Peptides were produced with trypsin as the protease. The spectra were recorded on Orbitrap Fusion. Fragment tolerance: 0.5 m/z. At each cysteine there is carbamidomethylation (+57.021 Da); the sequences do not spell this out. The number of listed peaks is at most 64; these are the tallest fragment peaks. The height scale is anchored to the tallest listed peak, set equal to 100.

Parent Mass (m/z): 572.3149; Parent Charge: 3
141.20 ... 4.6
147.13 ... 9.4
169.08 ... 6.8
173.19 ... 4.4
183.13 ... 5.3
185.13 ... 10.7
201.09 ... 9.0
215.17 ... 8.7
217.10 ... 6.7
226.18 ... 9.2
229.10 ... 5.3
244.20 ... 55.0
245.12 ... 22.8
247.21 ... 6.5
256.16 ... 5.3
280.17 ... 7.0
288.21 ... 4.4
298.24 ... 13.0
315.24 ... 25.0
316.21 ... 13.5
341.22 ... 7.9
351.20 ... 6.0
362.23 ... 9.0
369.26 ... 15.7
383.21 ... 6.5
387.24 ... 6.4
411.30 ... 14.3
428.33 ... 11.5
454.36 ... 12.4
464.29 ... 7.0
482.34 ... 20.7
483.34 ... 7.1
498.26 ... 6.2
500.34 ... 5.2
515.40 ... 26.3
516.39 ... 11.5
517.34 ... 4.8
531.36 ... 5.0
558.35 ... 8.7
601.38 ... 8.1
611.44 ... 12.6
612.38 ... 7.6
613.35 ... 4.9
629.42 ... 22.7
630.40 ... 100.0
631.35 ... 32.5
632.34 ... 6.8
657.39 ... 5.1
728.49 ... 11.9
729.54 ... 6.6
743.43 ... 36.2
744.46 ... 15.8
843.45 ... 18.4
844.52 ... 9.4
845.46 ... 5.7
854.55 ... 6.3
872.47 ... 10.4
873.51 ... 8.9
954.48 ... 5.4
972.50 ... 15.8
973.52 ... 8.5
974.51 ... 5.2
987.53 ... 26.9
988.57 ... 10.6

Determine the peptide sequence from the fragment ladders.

Taking the precursor at m/z 572.3149 with its charge of 3+, we get a neutral mass of 1713.923 Da.

y series | from C-terminus | start H2O + H+ (19.018):
y1 147.13: +128.11 = K/Q
y2 244.20: +97.07 = P
y3 315.24: +71.04 = A
y4 428.33: +113.09 = L/I
y5 515.40: +87.07 = S
y6 630.40: +115.00 = D
y7 743.43: +113.03 = L/I
y8 872.47: +129.04 = E
y9 987.53: +115.06 = D
Delta mass, final y ion to intact peptide (MH+): 727.40 = unidentified residues

In the b series, reading runs from the N-terminus and begins at a proton (1.007):
b2 169.08: +168.07 = a gap, perhaps A + P
b3 256.16: +87.08 = S
b4 369.26: +113.10 = L/I
b5 482.34: +113.08 = L/I
b6 629.42: +147.08 = F
b7 728.49: +99.07 = V
b8 843.45: +114.96 = D
b9 972.50: +129.05 = E

From these steps alone: {168.07}SLLFVDELDSLAP(K/Q). Read L as L or I.

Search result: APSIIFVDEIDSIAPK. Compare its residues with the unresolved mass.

168.07 = AP (calculated 168.090)
Its calculated mass is 1713.919 Da, and the precursor gives 1713.923.

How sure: confident, 99%
Assigned peaks: y_1 = 147.13, y_2 = 244.20, y_3 = 315.24, y_4 = 428.33, y_5 = 515.40, y_6 = 630.40, y_7 = 743.43, y_8 = 872.47, y_9 = 987.53, b_2 = 169.08, b_3 = 256.16, b_4 = 369.26, b_5 = 482.34, b_6 = 629.42, b_7 = 728.49, b_8 = 843.45, b_9 = 972.50, y_2-H2O = 226.18, y_3-NH3 = 298.24, y_4-NH3 = 411.30, b_4-H2O = 351.20, b_5-H2O = 464.29, b_6-H2O = 611.44, b_9-H2O = 954.48, a_2 = 141.20, a_4 = 341.22, a_5 = 454.36, b_5 isotope = 483.34, y_5 isotope = 516.39, y_6 isotope = 631.35, b_7 isotope = 729.54, y_7 isotope = 744.46, b_8 isotope = 844.52, b_9 isotope = 973.52, y_9 isotope = 988.57